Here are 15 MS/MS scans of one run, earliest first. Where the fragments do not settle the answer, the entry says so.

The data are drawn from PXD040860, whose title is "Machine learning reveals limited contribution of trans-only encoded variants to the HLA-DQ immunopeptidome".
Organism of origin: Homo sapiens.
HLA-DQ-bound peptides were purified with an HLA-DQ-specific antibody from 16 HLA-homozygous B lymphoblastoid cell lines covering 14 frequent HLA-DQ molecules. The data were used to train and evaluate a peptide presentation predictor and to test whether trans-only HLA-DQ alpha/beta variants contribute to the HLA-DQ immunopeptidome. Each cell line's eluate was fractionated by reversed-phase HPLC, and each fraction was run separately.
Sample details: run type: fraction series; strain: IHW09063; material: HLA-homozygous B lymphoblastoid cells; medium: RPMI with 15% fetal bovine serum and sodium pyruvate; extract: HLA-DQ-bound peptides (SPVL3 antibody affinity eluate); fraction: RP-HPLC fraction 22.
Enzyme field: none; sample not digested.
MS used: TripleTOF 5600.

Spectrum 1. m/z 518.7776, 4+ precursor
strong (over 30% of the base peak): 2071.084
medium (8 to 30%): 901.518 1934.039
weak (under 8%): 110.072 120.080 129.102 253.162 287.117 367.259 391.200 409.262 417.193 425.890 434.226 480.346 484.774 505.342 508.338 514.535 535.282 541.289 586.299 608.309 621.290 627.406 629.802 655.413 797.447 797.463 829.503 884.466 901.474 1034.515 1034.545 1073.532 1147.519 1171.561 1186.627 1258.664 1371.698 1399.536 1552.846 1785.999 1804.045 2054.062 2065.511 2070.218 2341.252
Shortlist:
- IRRVFNDCRDIIQRMH	60%
- something unlisted	40%
Interpreted peaks:
110.07 H immonium
120.08 F immonium
253.16 b(2)-NH3
287.12 y(2)
391.20 y(9)^3
409.26 b(3)-NH3
425.89 b(10)^3
508.34 b(4)-NH3
514.54 precursor-NH3^4
586.30 y(9)^2
629.80 b(10)-NH3^2
655.41 b(5)-NH3
797.45 y(6)
884.47 b(7)-NH3
901.52 b(7)
1171.56 y(9)
1371.70 b(11)-NH3
1786.00 b(14)

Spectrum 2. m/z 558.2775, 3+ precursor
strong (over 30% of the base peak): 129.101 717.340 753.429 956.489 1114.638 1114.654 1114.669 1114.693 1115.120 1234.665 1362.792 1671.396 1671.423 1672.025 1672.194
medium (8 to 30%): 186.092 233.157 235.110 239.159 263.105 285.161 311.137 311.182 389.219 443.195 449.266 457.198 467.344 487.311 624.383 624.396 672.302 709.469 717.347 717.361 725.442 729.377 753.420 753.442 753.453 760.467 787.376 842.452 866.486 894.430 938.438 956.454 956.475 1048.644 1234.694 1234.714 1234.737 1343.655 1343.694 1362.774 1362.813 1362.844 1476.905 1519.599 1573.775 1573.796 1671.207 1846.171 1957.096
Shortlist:
- VGQLKADEDPIM[+15.9949]GFH	60%
- something unlisted	40%
Interpreted peaks:
129.10 a(2)
285.16 b(3)
717.34 y(6)
787.38 y(14)^2
938.44 b(9)-H2O
956.48 b(9)
1573.78 y(14)

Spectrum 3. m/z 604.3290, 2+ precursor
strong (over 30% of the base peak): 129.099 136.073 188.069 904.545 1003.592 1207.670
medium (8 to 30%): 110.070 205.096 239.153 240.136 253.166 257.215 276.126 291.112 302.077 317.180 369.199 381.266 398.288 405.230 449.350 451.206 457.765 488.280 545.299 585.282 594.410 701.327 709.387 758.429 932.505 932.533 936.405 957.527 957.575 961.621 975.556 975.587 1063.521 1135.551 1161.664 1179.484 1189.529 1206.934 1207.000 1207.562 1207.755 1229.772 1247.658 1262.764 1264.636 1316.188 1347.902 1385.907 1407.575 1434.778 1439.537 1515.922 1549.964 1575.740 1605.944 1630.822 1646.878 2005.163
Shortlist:
- RLKIYEEAW	90%
Chemical formula: C57H86N14O15
Intensity explained: 19%
Interpreted peaks:
136.07 Y immonium
205.10 y(1)
253.17 b(2)-NH3
276.13 y(2)
381.27 b(3)-NH3
398.29 b(3)
457.77 b(7)-H2O^2
932.53 b(7)
975.56 a(8)
1003.59 b(8)

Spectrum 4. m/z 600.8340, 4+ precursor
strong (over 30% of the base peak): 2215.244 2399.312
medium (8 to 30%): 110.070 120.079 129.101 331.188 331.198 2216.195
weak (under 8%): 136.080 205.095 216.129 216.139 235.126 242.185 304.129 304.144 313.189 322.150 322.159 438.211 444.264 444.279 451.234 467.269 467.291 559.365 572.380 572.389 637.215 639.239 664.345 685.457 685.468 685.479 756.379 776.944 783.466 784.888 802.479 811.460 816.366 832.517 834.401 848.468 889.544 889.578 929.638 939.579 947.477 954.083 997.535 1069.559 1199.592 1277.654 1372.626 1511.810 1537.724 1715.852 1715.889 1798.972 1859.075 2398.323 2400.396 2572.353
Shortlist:
- SPHGKDLLFKDSADGFLKIPSK	90%
Chemical formula: C110H174N28O32
Intensity explained: 33%
Interpreted peaks:
110.07 H immonium
120.08 F immonium
129.10 y(1)-H2O
216.14 y(2)-H2O
304.14 b(3)-H2O
313.19 y(3)-H2O
322.15 b(3)
331.20 y(3)
438.21 internal-HGKD
444.28 y(4)
572.38 y(5)
685.46 y(6)
756.38 b(14)^2
784.89 b(15)^2
832.52 y(7)
848.47 b(8)
889.54 y(8)
1277.65 y(12)
1715.85 b(16)
2216.20 y(20)

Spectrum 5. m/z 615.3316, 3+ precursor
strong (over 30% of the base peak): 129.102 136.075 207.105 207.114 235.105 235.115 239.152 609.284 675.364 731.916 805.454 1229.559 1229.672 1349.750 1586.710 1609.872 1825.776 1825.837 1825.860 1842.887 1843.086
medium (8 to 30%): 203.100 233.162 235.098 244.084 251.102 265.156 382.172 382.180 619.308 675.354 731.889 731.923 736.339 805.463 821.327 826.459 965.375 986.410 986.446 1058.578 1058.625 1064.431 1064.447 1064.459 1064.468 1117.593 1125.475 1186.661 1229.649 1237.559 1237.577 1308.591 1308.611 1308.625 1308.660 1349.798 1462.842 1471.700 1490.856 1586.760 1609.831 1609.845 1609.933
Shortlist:
- AYFLYQQQGRLDKLT	90%
Chemical formula: C85H130N22O24
Intensity explained: 30%
Interpreted peaks:
136.08 Y immonium
207.11 a(2)
235.11 b(2)
382.18 b(3)
619.31 b(10)-H2O^2
675.36 y(11)^2
731.92 y(12)^2
805.45 y(13)^2
1058.58 y(9)
1186.66 y(10)
1237.58 b(10)-H2O
1349.75 y(11)
1462.84 y(12)
1609.87 y(13)

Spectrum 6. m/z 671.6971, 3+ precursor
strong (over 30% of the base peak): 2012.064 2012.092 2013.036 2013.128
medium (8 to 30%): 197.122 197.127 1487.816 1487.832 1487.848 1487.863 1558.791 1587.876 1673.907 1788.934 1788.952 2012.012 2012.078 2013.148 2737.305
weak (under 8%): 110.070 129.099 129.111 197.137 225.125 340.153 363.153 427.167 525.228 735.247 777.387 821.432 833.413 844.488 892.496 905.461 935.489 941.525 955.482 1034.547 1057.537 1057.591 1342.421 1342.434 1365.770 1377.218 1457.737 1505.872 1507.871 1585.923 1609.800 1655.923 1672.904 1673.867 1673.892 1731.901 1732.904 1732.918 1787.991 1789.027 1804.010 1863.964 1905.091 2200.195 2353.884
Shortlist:
- [-17.0265]-QIDSVKVWPRRPTGEVY	90%
Chemical formula: C92H141N25O26
Intensity explained: 18%
Interpreted peaks:
129.11 R immonium
197.13 a(2)
225.13 b(2)
340.15 b(3)
821.43 y(7)
1057.54 y(9)-NH3
1487.82 y(12)
1655.92 y(14)-H2O
1673.91 y(14)
1732.92 b(15)
1788.93 y(15)
2013.04 precursor

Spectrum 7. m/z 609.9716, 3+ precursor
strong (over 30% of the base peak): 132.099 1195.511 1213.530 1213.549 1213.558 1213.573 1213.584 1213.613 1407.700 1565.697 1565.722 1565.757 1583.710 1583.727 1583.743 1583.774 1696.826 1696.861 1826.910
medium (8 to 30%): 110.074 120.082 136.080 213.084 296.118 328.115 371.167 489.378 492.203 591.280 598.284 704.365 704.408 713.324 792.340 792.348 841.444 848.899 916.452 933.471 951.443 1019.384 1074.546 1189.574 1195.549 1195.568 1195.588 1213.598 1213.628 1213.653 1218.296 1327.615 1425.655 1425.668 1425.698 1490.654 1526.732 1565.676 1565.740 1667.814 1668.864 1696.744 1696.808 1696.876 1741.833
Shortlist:
- ENEHIRATFDPDTGLL	90%
Chemical formula: C79H122N22O28
Intensity explained: 31%
Interpreted peaks:
110.07 H immonium
120.08 F immonium
132.10 y(1)
328.12 internal-DPD
492.20 b(4)-H2O
598.28 b(10)-H2O^2
713.32 b(12)^2
792.35 b(14)^2
841.44 y(15)-NH3^2
848.90 b(15)^2
933.47 b(8)-H2O
951.44 b(8)
1195.55 b(10)-H2O
1213.56 b(10)
1425.66 b(12)
1526.73 b(13)
1565.70 b(14)-H2O
1583.71 b(14)
1696.81 b(15)

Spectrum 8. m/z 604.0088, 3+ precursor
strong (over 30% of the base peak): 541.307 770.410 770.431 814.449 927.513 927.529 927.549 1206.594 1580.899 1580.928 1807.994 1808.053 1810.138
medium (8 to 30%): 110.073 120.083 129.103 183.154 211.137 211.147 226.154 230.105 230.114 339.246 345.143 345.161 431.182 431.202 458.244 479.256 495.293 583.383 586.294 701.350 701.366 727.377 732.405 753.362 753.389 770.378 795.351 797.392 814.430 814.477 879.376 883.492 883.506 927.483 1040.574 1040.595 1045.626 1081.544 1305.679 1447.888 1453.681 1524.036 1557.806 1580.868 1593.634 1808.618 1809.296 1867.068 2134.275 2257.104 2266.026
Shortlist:
- SQEIKDLILPKISDPN	90%
Chemical formula: C80H136N20O27
Intensity explained: 28%
Interpreted peaks:
230.11 y(2)
339.25 internal-LPK
345.14 b(3)
541.31 internal-PKISD
701.35 b(6)
753.39 y(7)-NH3
770.41 y(7)
797.39 b(7)-NH3
814.43 b(7)
883.49 y(8)
927.51 b(8)
1040.60 b(9)
1580.90 b(14)

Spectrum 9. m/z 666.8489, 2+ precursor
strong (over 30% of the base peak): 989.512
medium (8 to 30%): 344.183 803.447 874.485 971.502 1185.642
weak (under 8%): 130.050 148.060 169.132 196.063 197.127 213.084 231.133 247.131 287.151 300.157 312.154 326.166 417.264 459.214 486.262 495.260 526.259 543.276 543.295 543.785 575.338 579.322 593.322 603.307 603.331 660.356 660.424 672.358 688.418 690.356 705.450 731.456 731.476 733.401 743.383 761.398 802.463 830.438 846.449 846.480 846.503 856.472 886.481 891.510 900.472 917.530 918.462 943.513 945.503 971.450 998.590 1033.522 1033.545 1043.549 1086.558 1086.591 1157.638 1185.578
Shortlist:
- ADLFRGTLDPVE	99%
Chemical formula: C59H93N15O20
Intensity explained: 73%
Interpreted peaks:
130.05 y(1)-H2O
148.06 y(1)
169.13 internal-PV-CO
197.13 internal-PV
247.13 y(2)
300.16 b(3)
312.15 internal-DPV
326.17 y(3)-H2O
344.18 y(3)
417.26 internal-LFR
459.21 y(4)
486.26 b(9)-H2O^2
495.26 b(9)^2
543.79 b(10)^2
575.34 a(5)
593.32 b(11)^2
603.33 b(5)
660.36 b(6)
733.40 a(7)
743.38 b(7)-H2O
761.40 b(7)
846.48 a(8)
856.47 b(8)-H2O
874.49 b(8)
886.48 y(8)
971.50 b(9)-H2O
989.51 b(9)
1033.52 y(9)
1086.56 b(10)
1157.64 a(11)
1185.64 b(11)

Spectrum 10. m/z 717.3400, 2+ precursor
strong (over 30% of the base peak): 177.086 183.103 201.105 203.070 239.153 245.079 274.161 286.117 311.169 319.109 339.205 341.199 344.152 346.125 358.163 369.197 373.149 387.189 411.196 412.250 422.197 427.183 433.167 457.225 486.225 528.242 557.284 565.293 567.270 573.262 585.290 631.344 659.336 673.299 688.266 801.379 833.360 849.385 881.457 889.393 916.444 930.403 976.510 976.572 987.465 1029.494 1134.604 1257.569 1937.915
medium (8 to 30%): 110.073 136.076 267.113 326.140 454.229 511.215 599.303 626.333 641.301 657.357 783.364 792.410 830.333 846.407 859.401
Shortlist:
- LDEAGVTDEVLDSA	99%
Chemical formula: C59H96N14O27
Intensity explained: 36%
Interpreted peaks:
177.09 y(2)
326.14 internal-DEV-H2O
344.15 internal-DEV
346.13 internal-TDE
358.16 b(3)
387.19 y(4)-H2O
411.20 b(4)-H2O
457.23 internal-DEVL
486.23 b(5)
567.27 b(6)-H2O
585.29 b(6)
783.36 b(8)-H2O
801.38 b(8)
849.39 y(8)
930.40 b(9)
987.47 y(10)-H2O
1029.49 b(10)
1257.57 b(12)

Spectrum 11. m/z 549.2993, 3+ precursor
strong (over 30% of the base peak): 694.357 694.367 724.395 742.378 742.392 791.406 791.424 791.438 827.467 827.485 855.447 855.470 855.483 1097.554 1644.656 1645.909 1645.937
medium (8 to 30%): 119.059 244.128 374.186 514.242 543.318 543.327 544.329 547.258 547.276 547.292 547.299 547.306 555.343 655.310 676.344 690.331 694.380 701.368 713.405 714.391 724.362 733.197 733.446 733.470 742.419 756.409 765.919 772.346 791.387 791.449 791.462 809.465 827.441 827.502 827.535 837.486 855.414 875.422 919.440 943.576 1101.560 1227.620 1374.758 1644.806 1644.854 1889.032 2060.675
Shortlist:
- DGVVRGASIPFQFRP	99%
Chemical formula: C75H116N22O20
Intensity explained: 29%
Interpreted peaks:
244.13 a(3)
547.30 y(4)
694.37 y(5)
714.39 a(8)
724.36 b(8)-H2O
742.38 b(8)
765.92 b(14)^2
791.42 y(6)
827.47 a(9)
837.49 b(9)-H2O
855.47 b(9)
1101.56 y(10)-H2O
1227.62 b(12)
1374.76 b(13)

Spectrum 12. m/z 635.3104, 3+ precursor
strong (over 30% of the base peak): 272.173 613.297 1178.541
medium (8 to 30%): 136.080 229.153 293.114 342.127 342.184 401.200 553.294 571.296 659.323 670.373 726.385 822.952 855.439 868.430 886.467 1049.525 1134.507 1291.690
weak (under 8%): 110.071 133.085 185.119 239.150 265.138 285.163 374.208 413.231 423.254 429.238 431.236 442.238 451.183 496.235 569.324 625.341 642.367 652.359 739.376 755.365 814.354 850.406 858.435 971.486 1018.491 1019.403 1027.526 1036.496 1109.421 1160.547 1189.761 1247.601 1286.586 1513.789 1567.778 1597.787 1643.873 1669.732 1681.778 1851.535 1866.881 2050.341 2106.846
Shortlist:
- TPMLAGVSEYELPEDPR	90%
Chemical formula: C83H130N20O29S
Intensity explained: 61%
Interpreted peaks:
272.17 y(2)
293.11 internal-EY
342.13 internal-PED
342.18 internal-PML
413.23 internal-PMLA
553.29 b(6)-H2O
569.32 internal-PMLAGV
571.30 b(6)
613.30 y(5)
642.37 a(7)
652.36 b(7)-H2O
670.37 b(7)
726.39 y(6)
739.38 b(8)-H2O
855.44 y(7)
858.44 a(9)
868.43 b(9)-H2O
886.47 b(9)
1018.49 y(8)
1049.53 b(10)
1160.55 b(11)-H2O
1178.54 b(11)

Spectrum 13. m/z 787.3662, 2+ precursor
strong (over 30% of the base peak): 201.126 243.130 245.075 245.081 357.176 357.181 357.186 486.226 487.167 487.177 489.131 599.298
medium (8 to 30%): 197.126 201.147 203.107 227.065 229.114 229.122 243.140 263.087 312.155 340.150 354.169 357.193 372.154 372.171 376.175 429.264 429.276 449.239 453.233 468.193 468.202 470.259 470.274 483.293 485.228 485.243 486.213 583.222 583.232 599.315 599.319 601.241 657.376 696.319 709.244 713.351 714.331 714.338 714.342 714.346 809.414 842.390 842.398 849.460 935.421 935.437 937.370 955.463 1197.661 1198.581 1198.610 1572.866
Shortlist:
- IDQIEDLQDQLED	99%
Chemical formula: C65H104N16O29
Intensity explained: 34%
Interpreted peaks:
201.13 a(2)
229.12 b(2)
245.08 y(2)-H2O
263.09 y(2)
340.15 b(3)-NH3
357.18 b(3)
372.15 internal-QDQ
376.18 y(3)
453.23 b(4)-NH3
470.26 b(4)
485.23 internal-LQDQ
486.21 y(4)-H2O
599.30 b(5)
601.24 y(5)-H2O
696.32 b(6)-H2O
714.33 b(6)
809.41 b(7)-H2O
842.39 y(7)-H2O
955.46 b(8)
1198.58 b(10)

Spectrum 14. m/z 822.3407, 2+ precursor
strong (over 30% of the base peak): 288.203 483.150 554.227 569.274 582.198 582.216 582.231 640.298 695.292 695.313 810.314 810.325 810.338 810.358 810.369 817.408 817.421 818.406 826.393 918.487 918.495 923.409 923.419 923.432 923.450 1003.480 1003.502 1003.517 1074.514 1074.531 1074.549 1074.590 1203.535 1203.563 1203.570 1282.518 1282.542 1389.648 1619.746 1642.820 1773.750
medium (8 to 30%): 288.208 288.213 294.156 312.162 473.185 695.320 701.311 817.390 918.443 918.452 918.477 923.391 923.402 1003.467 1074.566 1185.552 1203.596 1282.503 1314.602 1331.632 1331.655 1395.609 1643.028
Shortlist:
- HDDDVIDIEDDLDD	90%
Chemical formula: C66H98N16O33
Intensity explained: 15%
Interpreted peaks:
483.15 b(4)
554.23 a(5)
582.22 b(5)
695.29 b(6)
810.33 b(7)
923.41 b(8)
1282.50 b(11)
1395.61 b(12)

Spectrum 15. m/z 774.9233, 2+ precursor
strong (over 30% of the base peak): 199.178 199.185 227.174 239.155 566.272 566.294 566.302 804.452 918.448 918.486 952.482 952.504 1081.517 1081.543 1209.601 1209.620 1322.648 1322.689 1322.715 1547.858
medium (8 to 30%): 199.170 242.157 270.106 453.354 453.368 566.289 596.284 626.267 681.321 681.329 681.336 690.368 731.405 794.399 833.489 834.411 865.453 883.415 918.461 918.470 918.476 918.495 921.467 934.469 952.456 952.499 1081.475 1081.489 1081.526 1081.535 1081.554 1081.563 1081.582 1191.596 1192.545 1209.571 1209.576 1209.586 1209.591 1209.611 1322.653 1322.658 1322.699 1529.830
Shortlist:
- IIIQESALDYRLD	99%
Chemical formula: C69H113N17O23
Intensity explained: 20%
Interpreted peaks:
199.18 a(2)
227.17 b(2)
566.29 y(4)
596.28 y(10)-H2O^2
681.32 y(5)
794.40 y(6)
934.47 y(8)-H2O
952.48 y(8)
1081.52 y(9)
1192.55 y(10)-NH3
1209.58 y(10)
1322.66 y(11)